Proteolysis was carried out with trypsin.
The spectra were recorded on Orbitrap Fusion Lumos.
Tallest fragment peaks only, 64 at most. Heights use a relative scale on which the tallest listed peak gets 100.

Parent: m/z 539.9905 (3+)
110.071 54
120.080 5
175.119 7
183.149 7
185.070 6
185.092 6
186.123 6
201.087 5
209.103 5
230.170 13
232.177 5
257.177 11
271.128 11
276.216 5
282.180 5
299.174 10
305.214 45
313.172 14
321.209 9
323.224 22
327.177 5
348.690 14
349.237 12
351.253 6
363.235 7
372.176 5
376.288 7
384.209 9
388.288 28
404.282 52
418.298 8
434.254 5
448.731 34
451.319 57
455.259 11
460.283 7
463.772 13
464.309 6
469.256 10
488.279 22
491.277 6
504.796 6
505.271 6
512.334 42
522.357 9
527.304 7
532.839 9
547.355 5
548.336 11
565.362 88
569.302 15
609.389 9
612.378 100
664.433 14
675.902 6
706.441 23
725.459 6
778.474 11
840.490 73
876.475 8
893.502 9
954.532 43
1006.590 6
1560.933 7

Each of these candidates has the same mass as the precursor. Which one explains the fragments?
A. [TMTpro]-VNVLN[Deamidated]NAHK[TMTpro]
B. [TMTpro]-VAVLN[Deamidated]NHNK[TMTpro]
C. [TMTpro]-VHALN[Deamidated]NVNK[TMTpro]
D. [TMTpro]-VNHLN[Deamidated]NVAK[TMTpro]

C.

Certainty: confident
Fragment assignments: 451.319 y1+, 565.362 y2+, 664.433 y3+, 778.474 y4+, 893.502 y5+, 1006.590 y6+, 404.282 b1+, 612.378 b3+, 725.459 b4+, 363.235 b4++, 840.490 b5+, 954.532 b6+, 527.304 b7++, 547.355 y2-H2O+, 548.336 y2-NH3+, 876.475 y5-NH3+, 469.256 b6-NH3++, 376.288 a1+, 209.103 internal HA, 110.071 Imm-H, 305.214 tag ion